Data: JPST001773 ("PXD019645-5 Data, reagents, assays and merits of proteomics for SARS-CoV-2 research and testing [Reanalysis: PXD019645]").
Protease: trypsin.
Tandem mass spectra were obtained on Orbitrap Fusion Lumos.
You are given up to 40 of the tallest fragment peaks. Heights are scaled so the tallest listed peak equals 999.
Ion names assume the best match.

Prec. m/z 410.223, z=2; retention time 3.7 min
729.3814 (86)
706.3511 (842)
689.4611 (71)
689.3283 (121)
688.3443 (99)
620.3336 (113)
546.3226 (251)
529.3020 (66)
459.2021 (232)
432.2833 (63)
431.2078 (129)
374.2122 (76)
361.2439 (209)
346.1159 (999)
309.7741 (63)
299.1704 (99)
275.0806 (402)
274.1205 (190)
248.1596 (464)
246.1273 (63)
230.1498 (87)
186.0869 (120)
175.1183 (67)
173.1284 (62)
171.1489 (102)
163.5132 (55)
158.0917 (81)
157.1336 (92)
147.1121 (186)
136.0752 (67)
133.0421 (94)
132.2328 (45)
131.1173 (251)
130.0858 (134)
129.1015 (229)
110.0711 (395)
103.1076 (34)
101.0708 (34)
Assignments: {"y1": 147.1121, "y2": 248.1596, "y3": 361.2439, "y4": 432.2833, "y5": 546.3226, "y6": 706.3511, "b2": 274.1205, "b4": 459.2021, "y1-H2O": 129.1015, "y1-NH3": 130.0858, "y2-H2O": 230.1498, "y5-NH3": 529.3020, "y6-H2O": 688.3443, "y6-NH3": 689.3283, "a2": 246.1273, "a4": 431.2078, "int. NA-CO": 158.0917, "int. NA": 186.0869, "int. C[Carbamidomethyl]N": 275.0806, "int. NAI": 299.1704, "int. C[Carbamidomethyl]NA": 346.1159, "imm. C(cam)": 133.0421}
Assignment: IC[Carbamidomethyl]NAITK
Probability: 99%
Modified residues: carbamidomethylation on C2
Elemental formula: C34H62N10O11S
Share of listed intensity explained: 76%
Bond coverage: 6 of 6
Stretches of unproven order: none